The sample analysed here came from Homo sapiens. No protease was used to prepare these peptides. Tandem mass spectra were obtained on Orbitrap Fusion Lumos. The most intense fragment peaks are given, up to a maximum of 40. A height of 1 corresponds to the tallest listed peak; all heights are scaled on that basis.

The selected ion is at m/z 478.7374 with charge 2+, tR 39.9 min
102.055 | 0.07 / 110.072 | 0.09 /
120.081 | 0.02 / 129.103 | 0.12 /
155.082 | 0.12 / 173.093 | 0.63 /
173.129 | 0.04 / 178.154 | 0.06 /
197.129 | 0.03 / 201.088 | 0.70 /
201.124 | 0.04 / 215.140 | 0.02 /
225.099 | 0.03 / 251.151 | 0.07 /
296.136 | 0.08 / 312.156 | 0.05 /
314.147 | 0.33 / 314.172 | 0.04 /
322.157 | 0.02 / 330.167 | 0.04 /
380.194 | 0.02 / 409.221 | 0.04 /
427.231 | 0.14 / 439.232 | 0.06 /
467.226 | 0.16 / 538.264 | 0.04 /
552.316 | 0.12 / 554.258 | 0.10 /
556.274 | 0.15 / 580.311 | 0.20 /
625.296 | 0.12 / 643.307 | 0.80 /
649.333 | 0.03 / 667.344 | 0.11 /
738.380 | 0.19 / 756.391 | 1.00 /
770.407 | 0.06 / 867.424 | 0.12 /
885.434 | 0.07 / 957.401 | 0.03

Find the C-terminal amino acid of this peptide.
Alanine, symbol A.

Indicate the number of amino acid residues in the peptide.
Residue count: 9.

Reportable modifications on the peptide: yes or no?
No modifications to list.

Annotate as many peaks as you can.
m/z 314.147: y3 +HSA
m/z 427.231: y4 +L
m/z 556.274: y5 +E
m/z 643.307: y6 +S
m/z 322.157: y6++
m/z 756.391: y7 +L
m/z 885.434: y8 +E
m/z 201.088: b2 +AE
m/z 314.172: b3 +L
m/z 867.424: b8
m/z 296.136: y3-H2O
m/z 409.221: y4-H2O
m/z 538.264: y5-H2O
m/z 625.296: y6-H2O
m/z 738.380: y7-H2O
m/z 173.093: a2
m/z 173.129: LS-CO internal
m/z 201.124: LS internal
m/z 225.099: HS internal
m/z 251.151: LH internal
m/z 312.156: ELS-H2O internal
m/z 330.167: ELS internal
m/z 380.194: ELH internal
m/z 467.226: SELH internal
m/z 102.055: immonium E
m/z 110.072: immonium H

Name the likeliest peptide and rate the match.
1. AELSELHSA, probability 99%

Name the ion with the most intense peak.
The signal at m/z 756.391 corresponds to y7, namely the last 7 residues (LSELHSA), charge 1+.

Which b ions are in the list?
b2, b3 and b8.